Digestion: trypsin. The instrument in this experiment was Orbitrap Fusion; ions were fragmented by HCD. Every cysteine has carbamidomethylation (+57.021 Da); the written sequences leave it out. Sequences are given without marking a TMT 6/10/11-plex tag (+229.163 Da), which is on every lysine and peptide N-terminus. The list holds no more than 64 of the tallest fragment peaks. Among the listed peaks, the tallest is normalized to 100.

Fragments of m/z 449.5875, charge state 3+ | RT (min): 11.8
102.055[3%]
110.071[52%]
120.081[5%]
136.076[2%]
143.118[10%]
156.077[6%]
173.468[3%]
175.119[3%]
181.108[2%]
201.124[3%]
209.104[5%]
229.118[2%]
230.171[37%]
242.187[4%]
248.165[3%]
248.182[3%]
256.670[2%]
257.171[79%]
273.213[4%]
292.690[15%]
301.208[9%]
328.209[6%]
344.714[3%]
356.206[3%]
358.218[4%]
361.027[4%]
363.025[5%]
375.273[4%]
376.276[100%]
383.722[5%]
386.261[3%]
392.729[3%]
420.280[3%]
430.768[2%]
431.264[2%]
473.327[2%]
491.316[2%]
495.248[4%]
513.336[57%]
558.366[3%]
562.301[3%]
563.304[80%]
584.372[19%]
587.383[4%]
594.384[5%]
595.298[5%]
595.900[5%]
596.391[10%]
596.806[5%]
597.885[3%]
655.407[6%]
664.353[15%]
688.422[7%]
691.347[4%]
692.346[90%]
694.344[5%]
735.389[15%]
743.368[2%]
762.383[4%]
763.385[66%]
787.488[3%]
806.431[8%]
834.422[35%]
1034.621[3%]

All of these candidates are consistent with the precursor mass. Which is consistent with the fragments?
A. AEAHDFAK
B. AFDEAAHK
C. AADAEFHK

Option B: AFDEAAHK. Matching the b and y ions to the spectrum gives 3 for A, 13 for B and 5 for C.

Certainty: near certain, 99%
Matched peaks: 376.28 [y1]; 692.35 [b4]; 563.30 [b3]; 257.17 [y2 2+]; 763.39 [b5]; 513.34 [y2]; 110.07 [immonium H]; 230.17 [tag ion]; 834.42 [b6]; 584.37 [y3]; 664.35 [a4]; 735.39 [a5]; 292.69 [y3 2+]; 301.21 [b1]; 806.43 [a6]; 655.41 [y4]; 328.21 [y4 2+]; 209.10 [internal-AH]; 383.72 [y5-H2O 2+]; 120.08 [immonium F]; 273.21 [a1]; 392.73 [y5 2+]; 102.06 [immonium E]; 420.28 [a2]; 181.11 [internal-AH-CO]